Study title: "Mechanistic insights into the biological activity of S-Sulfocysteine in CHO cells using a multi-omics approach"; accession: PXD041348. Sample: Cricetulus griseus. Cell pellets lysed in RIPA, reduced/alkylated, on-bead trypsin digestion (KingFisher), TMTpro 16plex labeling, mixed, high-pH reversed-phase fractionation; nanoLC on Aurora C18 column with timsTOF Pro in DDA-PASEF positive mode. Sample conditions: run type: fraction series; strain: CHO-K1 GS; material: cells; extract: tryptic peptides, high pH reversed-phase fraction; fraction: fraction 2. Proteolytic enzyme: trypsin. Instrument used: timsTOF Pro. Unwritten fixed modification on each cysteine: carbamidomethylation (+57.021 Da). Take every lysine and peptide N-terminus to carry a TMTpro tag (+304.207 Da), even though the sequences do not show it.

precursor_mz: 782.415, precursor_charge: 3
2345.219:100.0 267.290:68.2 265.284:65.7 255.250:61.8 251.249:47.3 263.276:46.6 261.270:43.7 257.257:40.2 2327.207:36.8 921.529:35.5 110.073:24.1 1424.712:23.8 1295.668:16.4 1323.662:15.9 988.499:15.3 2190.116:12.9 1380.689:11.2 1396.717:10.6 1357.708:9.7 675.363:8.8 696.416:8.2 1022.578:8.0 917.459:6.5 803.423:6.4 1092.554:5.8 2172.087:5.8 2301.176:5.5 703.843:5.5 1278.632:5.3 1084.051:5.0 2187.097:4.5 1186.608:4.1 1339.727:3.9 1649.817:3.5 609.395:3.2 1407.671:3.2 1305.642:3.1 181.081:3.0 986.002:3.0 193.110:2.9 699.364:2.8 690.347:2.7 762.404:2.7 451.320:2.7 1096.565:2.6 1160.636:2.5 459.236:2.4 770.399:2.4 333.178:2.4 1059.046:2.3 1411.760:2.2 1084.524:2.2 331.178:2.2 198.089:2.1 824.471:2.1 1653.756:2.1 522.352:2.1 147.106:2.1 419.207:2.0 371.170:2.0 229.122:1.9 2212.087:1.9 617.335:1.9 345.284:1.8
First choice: ASPDQNAPTHTPQSSAK
Confidence: confident
PTMs: only the fixed ones
Calculated mass: 2344.2268 Da
Explained intensity: 37%
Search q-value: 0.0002
Order not shown by the fragments: A1-D4, P8-T9
Peaks accounted for:
y1	451.320
y2	522.352
y3	609.395
y4	696.416
y5	824.471
y6	921.529
y7	1022.578
b4	675.363
b5	803.423
b6	917.459
b7	988.499
b9	1186.608
b10	1323.662
b11	1424.712
b13	1649.817
y10-H2O	1339.727
y11-NH3	1411.760
b10-H2O	1305.642
b11-NH3	1407.671
b11-H2O 2+	703.843
a10	1295.668
a11	1396.717
precursor	2345.219
imm H	110.073